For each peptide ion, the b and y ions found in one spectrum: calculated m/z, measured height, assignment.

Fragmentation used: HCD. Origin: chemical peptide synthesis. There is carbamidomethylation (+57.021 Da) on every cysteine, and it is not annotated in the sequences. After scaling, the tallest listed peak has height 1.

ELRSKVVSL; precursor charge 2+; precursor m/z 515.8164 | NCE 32
> 219.134   1.00 (y(2)+)
> 132.102   0.51 (y(1)+)
> 357.219   0.36 (b(6)++)
> 406.753   0.16 (b(7)++)
> 399.235   0.13 (b(3)+)
> 450.269   0.08 (b(8)++)
> 486.267   0.08 (b(4)+)
> 451.295   0.07 (y(8)++)
> 243.134   0.03 (b(2)+)

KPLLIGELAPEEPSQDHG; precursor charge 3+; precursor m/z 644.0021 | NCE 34
> 640.269   1.00 (y(6)+)
> 498.207   0.76 (y(9)++)
> 751.471   0.57 (b(7)+)
> 935.592   0.57 (b(9)+)
> 864.555   0.43 (b(8)+)
> 213.098   0.36 (y(2)+)
> 995.406   0.35 (y(9)+)
> 328.125   0.29 (y(3)+)
> 320.638   0.26 (y(6)++)
> 543.216   0.22 (y(5)+)
> 565.407   0.18 (b(5)+)
> 769.311   0.15 (y(7)+)
> 456.184   0.15 (y(4)+)
> 452.323   0.13 (b(4)+)
> 339.239   0.11 (b(3)+)
> 898.354   0.10 (y(8)+)
> 226.155   0.08 (b(2)+)
> 622.429   0.06 (b(6)+)
> 533.725   0.05 (y(10)++)
> 1161.688   0.03 (b(11)+)

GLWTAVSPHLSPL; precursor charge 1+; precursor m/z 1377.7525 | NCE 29
> 663.382   1.00 (y(6)+)
> 1062.573   0.36 (b(10)+)
> 1149.605   0.33 (b(11)+)
> 750.414   0.31 (y(7)+)
> 949.489   0.24 (b(9)+)
> 715.377   0.19 (b(7)+)
> 566.330   0.16 (y(5)+)
> 529.277   0.07 (b(5)+)
> 628.345   0.06 (b(6)+)

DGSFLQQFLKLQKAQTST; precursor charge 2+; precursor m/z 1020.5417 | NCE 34
> 635.336   1.00 (y(6)+)
> 520.240   0.96 (b(5)+)
> 260.088   0.90 (b(3)+)
> 407.156   0.89 (b(4)+)
> 1004.573   0.54 (y(9)+)
> 648.299   0.52 (b(6)+)
> 776.357   0.45 (b(7)+)
> 876.479   0.43 (y(8)+)
> 763.394   0.40 (y(7)+)
> 923.426   0.38 (b(8)+)
> 1117.658   0.32 (y(10)+)
> 1264.726   0.27 (y(11)+)
> 436.204   0.26 (y(4)+)
> 866.973   0.23 (b(15)++)
> 1277.689   0.22 (b(11)+)
> 308.145   0.22 (y(3)+)
> 802.943   0.21 (b(14)++)
> 817.467   0.19 (y(14)++)
> 1036.510   0.19 (b(9)+)
> 207.098   0.19 (y(2)+)
> 760.925   0.14 (y(13)++)
> 1405.747   0.14 (b(12)+)
> 173.056   0.13 (b(2)+)
> 507.241   0.13 (y(5)+)
> 963.028   0.13 (y(17)++)
> 917.497   0.12 (b(16)++)
> 1392.785   0.10 (y(12)+)
> 120.066   0.08 (y(1)+)
> 891.001   0.07 (y(15)++)
> 1164.605   0.06 (b(10)+)
> 1520.843   0.06 (y(13)+)
> 961.013   0.06 (b(17)++)
> 696.896   0.05 (y(12)++)
> 934.517   0.04 (y(16)++)
> 639.348   0.04 (b(11)++)

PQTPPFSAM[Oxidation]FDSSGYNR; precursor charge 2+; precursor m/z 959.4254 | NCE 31
> 796.346   1.00 (y(14)++)
> 226.119   0.65 (b(2)+)
> 327.166   0.43 (b(3)+)
> 683.311   0.33 (y(6)+)
> 747.820   0.15 (y(13)++)
> 1591.685   0.12 (y(14)+)
> 798.338   0.10 (y(7)+)
> 846.870   0.09 (y(15)++)
> 945.406   0.09 (y(8)+)
> 1494.632   0.08 (y(13)+)
> 175.119   0.08 (y(1)+)
> 1092.442   0.04 (y(9)+)
> 1163.479   0.04 (y(10)+)
> 1397.579   0.03 (y(12)+)
> 596.279   0.03 (y(5)+)
> 1250.511   0.03 (y(11)+)
> 509.247   0.02 (y(4)+)

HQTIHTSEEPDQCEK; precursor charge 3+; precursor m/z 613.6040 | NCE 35
> 776.324   1.00 (y(6)+)
> 309.161   0.56 (b(5)++)
> 532.244   0.50 (b(9)++)
> 359.685   0.35 (b(6)++)
> 480.257   0.32 (b(4)+)
> 266.125   0.30 (b(2)+)
> 1121.442   0.27 (y(9)+)
> 467.723   0.26 (b(8)++)
> 564.245   0.25 (y(4)+)
> 617.315   0.25 (b(5)+)
> 388.666   0.22 (y(6)++)
> 436.186   0.19 (y(3)+)
> 638.284   0.19 (b(11)++)
> 905.367   0.18 (y(7)+)
> 403.201   0.17 (b(7)++)
> 147.113   0.17 (y(1)+)
> 1034.410   0.15 (y(8)+)
> 679.272   0.14 (y(5)+)
> 1222.489   0.13 (y(10)+)
> 1063.480   0.12 (b(9)+)
> 276.155   0.10 (y(2)+)
> 680.278   0.09 (y(11)++)

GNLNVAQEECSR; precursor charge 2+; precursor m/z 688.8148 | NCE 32
> 879.362   1.00 (y(7)+)
> 172.072   0.48 (b(2)+)
> 808.325   0.34 (y(6)+)
> 978.431   0.26 (y(8)+)
> 680.267   0.23 (y(5)+)
> 1092.474   0.22 (y(9)+)
> 285.156   0.19 (b(3)+)
> 175.119   0.18 (y(1)+)
> 551.224   0.18 (y(4)+)
> 498.267   0.14 (b(5)+)
> 422.182   0.12 (y(3)+)
> 399.199   0.11 (b(4)+)
> 1205.558   0.06 (y(10)+)
> 262.151   0.06 (y(2)+)
> 603.283   0.03 (y(10)++)
> 569.304   0.02 (b(6)+)

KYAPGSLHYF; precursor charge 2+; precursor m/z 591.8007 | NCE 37
> 166.086   1.00 (y(1)+)
> 820.399   0.91 (y(7)+)
> 466.208   0.89 (y(3)+)
> 717.393   0.61 (b(7)+)
> 891.436   0.33 (y(8)+)
> 363.203   0.33 (b(3)+)
> 329.150   0.29 (y(2)+)
> 854.452   0.23 (b(8)+)
> 1054.499   0.14 (y(9)+)
> 723.346   0.13 (y(6)+)
> 427.730   0.13 (b(8)++)
> 292.166   0.11 (b(2)+)
> 579.293   0.10 (y(4)+)
> 666.325   0.09 (y(5)+)
> 410.703   0.09 (y(7)++)

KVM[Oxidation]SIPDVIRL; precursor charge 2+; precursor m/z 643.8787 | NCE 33
> 712.435   1.00 (y(6)+)
> 500.355   0.36 (y(4)+)
> 912.551   0.23 (y(8)+)
> 1059.587   0.16 (y(9)+)
> 228.171   0.13 (b(2)+)
> 575.322   0.12 (b(5)+)
> 825.519   0.09 (y(7)+)
> 1158.655   0.07 (y(10)+)
> 375.206   0.06 (b(3)+)
> 787.402   0.05 (b(7)+)
> 578.331   0.05 (b(10)++)
> 288.203   0.04 (y(2)+)
> 530.297   0.04 (y(9)++)
> 356.721   0.04 (y(6)++)
> 401.287   0.03 (y(3)+)
> 615.382   0.03 (y(5)+)
> 462.238   0.03 (b(4)+)
> 132.102   0.03 (y(1)+)
> 886.470   0.02 (b(8)+)
> 579.831   0.02 (y(10)++)
> 999.554   0.01 (b(9)+)
> 413.263   0.01 (y(7)++)

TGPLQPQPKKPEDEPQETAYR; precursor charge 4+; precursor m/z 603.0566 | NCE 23
> 751.050   1.00 (y(19)+++)
> 432.714   0.49 (y(7)++)
> 510.267   0.41 (y(4)+)
> 639.310   0.38 (y(5)+)
> 638.318   0.33 (y(16)+++)
> 159.076   0.31 (b(2)+)
> 770.057   0.30 (y(20)+++)
> 718.699   0.23 (y(18)+++)
> 590.972   0.20 (b(16)+++)
> 681.004   0.16 (y(17)+++)
> 773.399   0.15 (b(14)++)
> 633.986   0.10 (b(17)+++)
> 497.272   0.10 (b(5)+)
> 409.219   0.09 (y(3)+)
> 956.974   0.08 (y(16)++)
> 175.119   0.08 (y(1)+)
> 515.935   0.08 (b(14)+++)
> 864.421   0.07 (y(7)+)
> 256.129   0.06 (b(3)+)
> 369.213   0.06 (b(4)+)
> 338.182   0.05 (y(2)+)
> 554.749   0.05 (y(9)++)
> 255.637   0.04 (y(4)++)